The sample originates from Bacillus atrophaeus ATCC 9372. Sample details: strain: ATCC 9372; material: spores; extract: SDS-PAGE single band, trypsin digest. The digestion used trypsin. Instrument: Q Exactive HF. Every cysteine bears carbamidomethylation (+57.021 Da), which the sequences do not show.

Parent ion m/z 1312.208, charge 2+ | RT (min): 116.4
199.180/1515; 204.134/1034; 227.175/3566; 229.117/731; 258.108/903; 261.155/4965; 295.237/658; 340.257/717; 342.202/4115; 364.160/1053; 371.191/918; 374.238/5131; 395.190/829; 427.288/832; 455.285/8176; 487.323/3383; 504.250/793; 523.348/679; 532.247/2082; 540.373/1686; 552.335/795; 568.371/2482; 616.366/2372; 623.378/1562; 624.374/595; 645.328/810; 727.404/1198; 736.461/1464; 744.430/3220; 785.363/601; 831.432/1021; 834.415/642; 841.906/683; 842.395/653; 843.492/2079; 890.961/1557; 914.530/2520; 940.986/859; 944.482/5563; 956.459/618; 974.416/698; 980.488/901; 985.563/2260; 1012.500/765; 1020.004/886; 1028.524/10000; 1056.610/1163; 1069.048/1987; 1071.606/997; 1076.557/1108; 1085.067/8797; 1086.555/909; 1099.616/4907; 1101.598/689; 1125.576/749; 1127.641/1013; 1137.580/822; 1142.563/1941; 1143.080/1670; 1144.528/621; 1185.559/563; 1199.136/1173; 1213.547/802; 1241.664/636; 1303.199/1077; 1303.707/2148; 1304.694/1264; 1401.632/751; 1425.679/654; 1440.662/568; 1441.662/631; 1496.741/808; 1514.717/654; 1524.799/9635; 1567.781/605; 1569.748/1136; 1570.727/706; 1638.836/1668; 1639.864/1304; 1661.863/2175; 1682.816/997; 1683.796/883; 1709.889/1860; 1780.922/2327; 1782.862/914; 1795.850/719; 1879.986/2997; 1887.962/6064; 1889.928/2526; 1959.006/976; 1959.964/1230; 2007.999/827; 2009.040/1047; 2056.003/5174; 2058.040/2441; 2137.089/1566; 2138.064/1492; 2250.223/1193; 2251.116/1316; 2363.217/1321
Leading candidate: LLIDLPAPEHPDANAAAAVQELLGGK, 99%
Formula: C117H191N31O37
Monoisotopic mass: 2622.4017 Da
Share of listed intensity explained: 71%
Bonds covered: 19 of 25
Source protein: Manganese (Mn) catalase (BATR1942_04810, A0ABM5LVJ7)
Organism: Bacillus atrophaeus
Measured neutral mass: 2622.401 Da
Residues whose order the peaks leave open: P8-E9, P11-N14, G25-K26
Peak assignments: 199.180 -> a2, 204.134 -> y2, 227.175 -> b2, 229.117 -> internal-ID, 258.108 -> internal-QE, 261.155 -> y3, 340.257 -> b3, 342.202 -> internal-LID, 364.160 -> internal-PEH, 371.191 -> internal-QEL, 374.238 -> y4, 395.190 -> internal-PAPE, 427.288 -> a4, 455.285 -> b4, 487.323 -> y5, 532.247 -> internal-PAPEH, 540.373 -> a5, 568.371 -> b5, 616.366 -> y6, 727.404 -> y7-NH3, 736.461 -> b7, 744.430 -> y7, 831.432 -> y17++, 843.492 -> y8, 890.961 -> b18++, 914.530 -> y9, 944.482 -> y19++, 985.563 -> y10, 1020.004 -> y21-NH3++, 1028.524 -> y21++, 1056.610 -> y11, 1069.048 -> b21++, 1076.557 -> y22-NH3++, 1085.067 -> y22++, 1099.616 -> b10, 1125.576 -> b22++, 1127.641 -> y12, 1199.136 -> y24++, 1303.199 -> prec-H2O++, 1303.707 -> prec-NH3++, 1524.799 -> y16, 1638.836 -> b16, 1661.863 -> y17, 1709.889 -> b17, 1780.922 -> b18, 1879.986 -> b19, 1887.962 -> y19, 1959.006 -> y20, 2137.089 -> b21